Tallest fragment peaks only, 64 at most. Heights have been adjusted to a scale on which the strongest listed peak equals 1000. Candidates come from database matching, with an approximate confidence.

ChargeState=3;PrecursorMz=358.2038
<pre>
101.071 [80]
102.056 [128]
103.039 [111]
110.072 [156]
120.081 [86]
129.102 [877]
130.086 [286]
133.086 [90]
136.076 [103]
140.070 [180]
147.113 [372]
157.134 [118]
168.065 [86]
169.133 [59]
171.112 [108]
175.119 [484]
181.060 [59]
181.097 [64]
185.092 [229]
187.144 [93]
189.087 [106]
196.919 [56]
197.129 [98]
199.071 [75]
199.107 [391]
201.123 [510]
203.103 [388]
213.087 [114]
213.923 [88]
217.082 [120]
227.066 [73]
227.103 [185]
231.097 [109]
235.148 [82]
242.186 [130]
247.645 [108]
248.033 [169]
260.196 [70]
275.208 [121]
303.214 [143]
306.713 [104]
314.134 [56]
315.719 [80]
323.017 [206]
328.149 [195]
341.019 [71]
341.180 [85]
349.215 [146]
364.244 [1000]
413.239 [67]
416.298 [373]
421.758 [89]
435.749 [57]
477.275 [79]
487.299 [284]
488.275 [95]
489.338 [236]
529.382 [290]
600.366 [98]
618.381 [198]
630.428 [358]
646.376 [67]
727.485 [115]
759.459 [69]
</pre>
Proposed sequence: TEDPTLLKR 99%
PTMs: none
Calculated monoisotopic mass: 1071.5924 Da
Intensity explained: 35%
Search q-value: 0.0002
Protein match: Protein Hook homolog 2 (Hook2, Q7TMK6)
Location: 531-539
Species: Mus musculus
Precursor neutral mass: 1071.590 Da
Residues the ladder does not order: T1-E2
Assigned peaks: 102.056 = immonium E, 175.119 = y_1, 203.103 = a_2, 213.087 = b_2-18, 231.097 = b_2, 303.214 = y_2, 306.713 = y_5-18(2+), 314.134 = internal DPT, 315.719 = y_5(2+), 364.244 = y_6(2+), 416.298 = y_3, 421.758 = y_7(2+), 477.275 = y_8-18(2+), 529.382 = y_4, 630.428 = y_5, 727.485 = y_6

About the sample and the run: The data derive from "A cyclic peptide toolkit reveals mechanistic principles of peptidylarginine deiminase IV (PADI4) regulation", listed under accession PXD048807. The sample is from Mus musculus. Recorded for this sample: strain: E14 mouse embryonic stem cells; material: cell lysate; genotype: stable expression of human PADI4; extract: cyclic peptide pull-down. Digestion was done with trypsin. Peptides were fragmented with HCD and the spectra were recorded on Q Exactive.